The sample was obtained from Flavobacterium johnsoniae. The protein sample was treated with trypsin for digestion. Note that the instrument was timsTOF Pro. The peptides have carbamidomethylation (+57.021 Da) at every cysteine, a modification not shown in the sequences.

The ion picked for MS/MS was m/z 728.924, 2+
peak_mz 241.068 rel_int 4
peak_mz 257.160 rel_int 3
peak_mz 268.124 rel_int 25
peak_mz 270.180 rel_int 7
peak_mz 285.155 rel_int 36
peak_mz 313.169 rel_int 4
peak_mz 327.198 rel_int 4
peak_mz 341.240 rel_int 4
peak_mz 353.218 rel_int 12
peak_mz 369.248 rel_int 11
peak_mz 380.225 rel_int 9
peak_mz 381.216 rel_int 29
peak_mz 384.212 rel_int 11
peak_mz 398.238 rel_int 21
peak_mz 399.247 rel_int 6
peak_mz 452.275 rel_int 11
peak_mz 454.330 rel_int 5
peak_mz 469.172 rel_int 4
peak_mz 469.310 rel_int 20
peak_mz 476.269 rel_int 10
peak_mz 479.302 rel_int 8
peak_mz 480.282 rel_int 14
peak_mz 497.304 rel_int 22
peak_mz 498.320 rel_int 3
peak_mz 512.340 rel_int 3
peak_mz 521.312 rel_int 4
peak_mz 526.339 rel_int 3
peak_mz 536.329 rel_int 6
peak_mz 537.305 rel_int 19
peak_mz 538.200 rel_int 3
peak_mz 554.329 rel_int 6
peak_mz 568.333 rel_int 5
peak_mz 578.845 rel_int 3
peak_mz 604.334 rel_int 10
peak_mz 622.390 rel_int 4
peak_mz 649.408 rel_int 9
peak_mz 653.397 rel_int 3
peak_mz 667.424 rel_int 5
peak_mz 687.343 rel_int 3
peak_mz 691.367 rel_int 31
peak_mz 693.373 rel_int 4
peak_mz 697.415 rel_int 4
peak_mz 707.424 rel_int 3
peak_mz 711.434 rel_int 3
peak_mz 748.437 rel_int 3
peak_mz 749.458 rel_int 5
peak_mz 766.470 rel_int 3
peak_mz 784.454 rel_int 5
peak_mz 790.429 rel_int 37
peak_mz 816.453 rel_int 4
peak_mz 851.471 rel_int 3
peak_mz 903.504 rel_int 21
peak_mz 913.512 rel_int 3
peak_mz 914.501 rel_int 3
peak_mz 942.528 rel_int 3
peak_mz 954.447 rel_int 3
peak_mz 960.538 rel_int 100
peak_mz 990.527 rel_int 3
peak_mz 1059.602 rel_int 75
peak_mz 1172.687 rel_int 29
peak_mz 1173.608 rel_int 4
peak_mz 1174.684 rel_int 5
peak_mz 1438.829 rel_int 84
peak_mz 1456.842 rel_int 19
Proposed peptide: QGVIVGIVSQSLEK
Match confidence: 50%
Next best: QGVIVGIVSQSIEK (50%)
Observed mass: 1455.833 Da
Identified fragments under the best match: a_3 257.160 | b_3-NH3 268.124 | int GVI 270.180 | b_3 285.155 | int GVIV 369.248 | b_4-H2O 380.225 | b_4-NH3 381.216 | b_4 398.238 | a_5 469.310 | y_4 476.269 | b_5-H2O 479.302 | b_5-NH3 480.282 | b_5 497.304 | b_6-H2O 536.329 | b_6-NH3 537.305 | b_6 554.329 | y_5 604.334 | b_7-H2O 649.408 | b_7 667.424 | y_6 691.367 | b_8-NH3 749.458 | b_8 766.470 | y_7 790.429 | y_8 903.504 | y_9-H2O 942.528 | y_9 960.538 | y_10 1059.602 | y_11 1172.687 | p 1456.842